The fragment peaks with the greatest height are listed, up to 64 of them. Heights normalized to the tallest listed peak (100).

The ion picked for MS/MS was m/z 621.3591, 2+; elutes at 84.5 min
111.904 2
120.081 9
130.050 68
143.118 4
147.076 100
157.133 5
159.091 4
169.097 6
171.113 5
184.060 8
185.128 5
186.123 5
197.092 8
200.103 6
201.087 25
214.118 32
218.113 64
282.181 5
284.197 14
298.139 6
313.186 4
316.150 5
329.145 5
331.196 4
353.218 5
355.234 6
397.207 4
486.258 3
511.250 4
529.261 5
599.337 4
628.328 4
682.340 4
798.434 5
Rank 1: VNVDSLLGLIAQ, probability 0.99
Theoretical neutral mass: 1240.7027 Da
Protein: DUF1400 domain-containing protein (Synpcc7942_2609, Q31JY0)
Measured neutral mass: 1240.704 Da
Cleavage: one end was not made by the enzyme
Residues the ladder does not order: V1-N2, D4-L6, L7-G8
Fragment assignments:
y1: 147.076
y2: 218.113
y3: 331.196
b2: 214.118
b3: 313.186
b6: 628.328
b8: 798.434
y1-NH3: 130.050
y2-H2O: 200.103
y2-NH3: 201.087
b2-NH3: 197.092
a2: 186.123
int. LG-CO: 143.118
int. IA-CO: 157.133
int. LG: 171.113
int. IA: 185.128
int. LLG: 284.197
int. DSL-H2O: 298.139
int. DSL: 316.150
int. NVD: 329.145
int. GLIA: 355.234

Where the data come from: Taxonomy: Synechococcus elongatus PCC 7942 = FACHB-805. Isolated thylakoid membranes digested in-solution with trypsin (Rapigest, ammonium bicarbonate), C18 StageTip desalting; nanoLC-MS/MS on a Q Exactive in data-dependent top-10 mode; label-free quantification in Progenesis QI. Experimental condition: strain: PCC 7942; material: isolated thylakoid membranes; genotype: wild type; medium: BG11; treatment: growth light (40 µmol photons m-2 s-1); time: 14 days. The enzyme used for digestion was trypsin. What were the spectra measured on? Q Exactive.